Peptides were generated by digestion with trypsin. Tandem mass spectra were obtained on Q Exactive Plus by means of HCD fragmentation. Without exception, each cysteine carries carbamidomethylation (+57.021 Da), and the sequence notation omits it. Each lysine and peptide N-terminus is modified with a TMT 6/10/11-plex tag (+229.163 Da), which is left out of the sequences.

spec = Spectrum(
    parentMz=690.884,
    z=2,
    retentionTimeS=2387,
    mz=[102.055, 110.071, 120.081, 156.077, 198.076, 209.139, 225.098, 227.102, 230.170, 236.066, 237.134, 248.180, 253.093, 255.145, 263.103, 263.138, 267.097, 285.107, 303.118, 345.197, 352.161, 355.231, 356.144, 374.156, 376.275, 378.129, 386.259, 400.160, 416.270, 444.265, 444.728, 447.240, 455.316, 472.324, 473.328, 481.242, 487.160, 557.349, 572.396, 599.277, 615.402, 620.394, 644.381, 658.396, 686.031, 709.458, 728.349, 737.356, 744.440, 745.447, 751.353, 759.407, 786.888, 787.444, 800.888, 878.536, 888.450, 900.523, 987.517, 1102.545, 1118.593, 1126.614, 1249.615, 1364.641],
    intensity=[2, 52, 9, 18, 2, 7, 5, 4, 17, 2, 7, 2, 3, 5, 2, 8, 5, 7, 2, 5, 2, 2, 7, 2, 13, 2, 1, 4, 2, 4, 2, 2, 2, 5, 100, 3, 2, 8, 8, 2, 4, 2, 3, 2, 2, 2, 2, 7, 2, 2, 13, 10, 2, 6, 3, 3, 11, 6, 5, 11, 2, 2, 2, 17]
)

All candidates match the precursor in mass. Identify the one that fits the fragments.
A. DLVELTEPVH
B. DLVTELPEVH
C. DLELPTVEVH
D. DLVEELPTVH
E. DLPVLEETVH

B - DLVTELPEVH. b and y ions matched to peaks: 7 for A, 9 for B, 4 for C, 5 for D and 4 for E.

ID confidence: 0.98
Marked peaks:
102.055  immonium E
110.071  immonium H
156.077  y(1)
230.170  tag ion
237.134  y(2)-H2O
255.145  y(2)
345.197  b(1)
481.242  y(4)
557.349  b(3)
658.396  b(4)
787.444  b(5)
900.523  b(6)
1126.614  b(8)